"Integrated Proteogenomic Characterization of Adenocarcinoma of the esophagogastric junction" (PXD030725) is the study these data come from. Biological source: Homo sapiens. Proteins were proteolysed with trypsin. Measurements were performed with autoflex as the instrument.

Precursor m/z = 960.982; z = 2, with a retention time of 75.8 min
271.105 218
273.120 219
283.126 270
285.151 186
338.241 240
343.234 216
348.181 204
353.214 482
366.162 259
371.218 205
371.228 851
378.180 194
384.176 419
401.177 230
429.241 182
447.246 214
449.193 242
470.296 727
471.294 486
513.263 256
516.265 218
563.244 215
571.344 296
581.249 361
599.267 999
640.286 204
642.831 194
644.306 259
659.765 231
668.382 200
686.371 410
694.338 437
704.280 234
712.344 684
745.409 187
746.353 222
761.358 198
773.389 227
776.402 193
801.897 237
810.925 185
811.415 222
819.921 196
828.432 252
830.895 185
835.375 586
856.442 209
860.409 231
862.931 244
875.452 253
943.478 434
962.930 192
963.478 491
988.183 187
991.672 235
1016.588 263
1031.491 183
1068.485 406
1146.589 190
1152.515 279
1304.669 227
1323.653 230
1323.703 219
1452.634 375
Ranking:
- AVSLVTDSTSTFLSQTTY, secure, 99%
PTMs: none
Elemental formula: C84H133N19O32
Calculated mass: 1919.9364 Da
Cleavages seen: 8 of 17
Observed mass: 1919.949 Da
Specificity: one end was not made by the enzyme
Residues the ladder does not order: A1-L4, S8-F12, S14-Q15, T17-Y18
Annotation: 599.267 = y5, 371.228 = b4, 470.296 = b5, 712.344 = y6, 353.214 = b4-H2O, 694.338 = y6-H2O, 943.478 = b10-H2O, 384.176 = y3, 686.371 = b7, 571.344 = b6, 283.126 = y2, 366.162 = y3-H2O, 1304.669 = b13-H2O, 343.234 = a4, 856.442 = b9-H2O